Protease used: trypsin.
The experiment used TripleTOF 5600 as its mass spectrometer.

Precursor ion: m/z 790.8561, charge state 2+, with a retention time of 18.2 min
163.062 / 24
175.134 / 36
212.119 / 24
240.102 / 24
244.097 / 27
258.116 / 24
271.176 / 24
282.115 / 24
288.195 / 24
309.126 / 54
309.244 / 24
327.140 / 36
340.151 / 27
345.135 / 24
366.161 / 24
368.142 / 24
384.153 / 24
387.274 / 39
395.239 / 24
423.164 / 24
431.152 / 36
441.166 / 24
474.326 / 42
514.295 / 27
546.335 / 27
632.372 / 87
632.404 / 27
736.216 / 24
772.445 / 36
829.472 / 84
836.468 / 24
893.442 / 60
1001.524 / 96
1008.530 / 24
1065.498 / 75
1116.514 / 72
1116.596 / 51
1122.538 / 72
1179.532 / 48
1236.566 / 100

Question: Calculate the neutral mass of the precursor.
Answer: (m/z − 1.00728) × 2 = 1579.698 Da.

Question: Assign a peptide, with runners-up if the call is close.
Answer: EGASGGGGDGGM[Oxidation]SASVIR
Assignment confidence: 99%
Next best: none in contention

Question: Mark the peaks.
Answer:
288.195	y2
387.274	y3
632.372	y6
893.442	y9
1065.498	y11
1122.538	y12
1179.532	y13
1236.566	y14
258.116	b3
345.135	b4
271.176	y2-NH3
240.102	b3-H2O
327.140	b4-H2O
384.153	b5-H2O
441.166	b6-H2O

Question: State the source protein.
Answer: Putative sugar phosphate/phosphate translocator (LOC100192498, B4FBK5, Zea mays), residues 4 to 21.

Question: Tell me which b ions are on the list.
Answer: b3 and b4.